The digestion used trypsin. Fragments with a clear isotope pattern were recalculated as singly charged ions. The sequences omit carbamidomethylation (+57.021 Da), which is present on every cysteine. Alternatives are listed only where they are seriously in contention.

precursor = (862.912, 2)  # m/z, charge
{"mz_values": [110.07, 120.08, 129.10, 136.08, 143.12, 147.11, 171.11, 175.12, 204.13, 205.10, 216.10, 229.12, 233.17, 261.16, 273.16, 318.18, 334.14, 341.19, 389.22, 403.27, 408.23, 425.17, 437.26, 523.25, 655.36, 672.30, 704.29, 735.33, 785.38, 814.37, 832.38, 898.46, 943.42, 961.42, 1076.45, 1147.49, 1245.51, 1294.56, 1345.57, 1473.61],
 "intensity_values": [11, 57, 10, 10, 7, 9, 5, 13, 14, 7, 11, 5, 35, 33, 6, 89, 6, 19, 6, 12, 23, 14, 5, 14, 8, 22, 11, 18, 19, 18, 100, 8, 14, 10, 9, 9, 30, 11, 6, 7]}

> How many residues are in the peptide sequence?
Residues: 16.

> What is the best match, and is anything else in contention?
IFGLFADEPPDDGFGK (confidence 0.99)

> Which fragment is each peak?
F immonium: 120.08
y1-H2O: 129.10
internal-GL-CO: 143.12
y1: 147.11
internal-GL: 171.11
y2: 204.13
internal-FG: 205.10
a2: 233.17
b2: 261.16
b3: 318.18
internal-FAD: 334.14
internal-GLFA: 389.22
y4: 408.23
internal-PPDD: 425.17
y5: 523.25
y7: 735.33
y8-H2O: 814.37
y8: 832.38
y9-H2O: 943.42
y9: 961.42
y10: 1076.45
y11: 1147.49
y12: 1294.56

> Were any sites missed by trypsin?
None were missed.

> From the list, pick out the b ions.
b2 and b3.